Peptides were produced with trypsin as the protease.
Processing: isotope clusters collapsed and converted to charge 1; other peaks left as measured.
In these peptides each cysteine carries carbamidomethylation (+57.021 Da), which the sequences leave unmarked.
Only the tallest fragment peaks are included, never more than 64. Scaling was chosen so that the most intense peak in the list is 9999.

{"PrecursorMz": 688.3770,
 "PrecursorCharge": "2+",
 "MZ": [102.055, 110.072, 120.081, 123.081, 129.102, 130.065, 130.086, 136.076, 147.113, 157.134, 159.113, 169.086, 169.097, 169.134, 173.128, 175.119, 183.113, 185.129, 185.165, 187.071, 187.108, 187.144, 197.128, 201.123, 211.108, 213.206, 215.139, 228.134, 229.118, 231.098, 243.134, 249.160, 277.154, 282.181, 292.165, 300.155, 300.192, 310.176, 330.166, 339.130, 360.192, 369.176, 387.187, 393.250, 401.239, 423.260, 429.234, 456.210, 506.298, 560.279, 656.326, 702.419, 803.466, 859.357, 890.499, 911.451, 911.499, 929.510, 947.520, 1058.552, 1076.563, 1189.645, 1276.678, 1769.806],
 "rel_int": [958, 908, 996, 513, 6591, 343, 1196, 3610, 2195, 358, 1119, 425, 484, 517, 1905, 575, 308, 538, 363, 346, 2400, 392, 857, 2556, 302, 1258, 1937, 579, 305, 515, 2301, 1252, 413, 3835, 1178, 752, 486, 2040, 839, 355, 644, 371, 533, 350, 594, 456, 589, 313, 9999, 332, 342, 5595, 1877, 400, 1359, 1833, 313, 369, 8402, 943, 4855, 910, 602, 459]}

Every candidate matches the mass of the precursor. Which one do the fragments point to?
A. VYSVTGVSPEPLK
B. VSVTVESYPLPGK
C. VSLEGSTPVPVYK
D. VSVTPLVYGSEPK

C (VSLEGSTPVPVYK). Compare the matched b and y ions: 2 for A, 4 for B, 13 for C and 4 for D.

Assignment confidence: confident, 99%
Peaks accounted for:
* 506.298 = y4
* 947.520 = y9
* 129.102 = y1-H2O
* 702.419 = y6
* 1076.563 = y10
* 282.181 = b3-H2O
* 136.076 = immonium Y
* 201.123 = int SL
* 187.108 = b2
* 243.134 = int LE
* 147.113 = y1
* 310.176 = y2
* 215.139 = int LE-CO
* 173.128 = int SL-CO
* 803.466 = y7
* 890.499 = y8
* 130.086 = y1-NH3
* 292.165 = y2-H2O
* 159.113 = a2
* 102.055 = immonium E
* 1058.552 = y10-H2O
* 1189.645 = y11
* 197.128 = int PV
* 330.166 = int SLE
* 300.155 = int LEG
* 360.192 = int PVY
* 1276.678 = y12
* 401.239 = a4
* 429.234 = b4
* 387.187 = int SLEG
* 169.134 = int PV-CO
* 300.192 = b3
* 169.097 = b2-H2O
* 929.510 = y9-H2O
* 393.250 = int PVPV
* 187.071 = int EG
* 656.326 = b7-H2O
* 183.113 = int SL-H2O